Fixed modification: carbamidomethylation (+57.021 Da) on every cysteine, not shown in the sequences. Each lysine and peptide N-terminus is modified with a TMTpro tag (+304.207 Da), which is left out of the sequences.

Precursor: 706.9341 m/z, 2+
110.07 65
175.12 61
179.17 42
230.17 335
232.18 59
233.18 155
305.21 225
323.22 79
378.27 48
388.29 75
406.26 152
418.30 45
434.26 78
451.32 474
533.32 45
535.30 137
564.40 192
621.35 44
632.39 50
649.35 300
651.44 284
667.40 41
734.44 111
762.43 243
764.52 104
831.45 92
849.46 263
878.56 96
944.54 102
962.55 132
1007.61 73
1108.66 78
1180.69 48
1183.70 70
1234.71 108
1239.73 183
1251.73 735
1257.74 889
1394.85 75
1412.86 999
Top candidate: TENLSLK - secure
Modified residues: only the fixed ones
Precursor mass error: +0.3 ppm
Share of listed intensity explained: 55%
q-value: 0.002
Order not shown by the fragments: none
Labelled peaks: 451.32 [y1], 564.40 [y2], 651.44 [y3], 764.52 [y4], 878.56 [y5], 1007.61 [y6], 406.26 [b1], 535.30 [b2], 649.35 [b3], 762.43 [b4], 849.46 [b5], 962.55 [b6], 831.45 [b5-H2O], 944.54 [b6-H2O], 378.27 [a1], 621.35 [a3], 734.44 [a4], 1412.86 [precursor], 305.21 [cleaved tag]

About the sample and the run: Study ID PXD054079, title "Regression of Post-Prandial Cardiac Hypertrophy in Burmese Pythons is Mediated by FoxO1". Species sampled: Python bivittatus. Sample conditions: material: heart ventricle tissue; mixed: pooled feeding timepoints (TMT multiplex). enzyme=trypsin. For these measurements the instrument was Q Exactive HF-X. Multiply charged fragments may be listed at their singly charged m/z, since the data were charge-deconvoluted.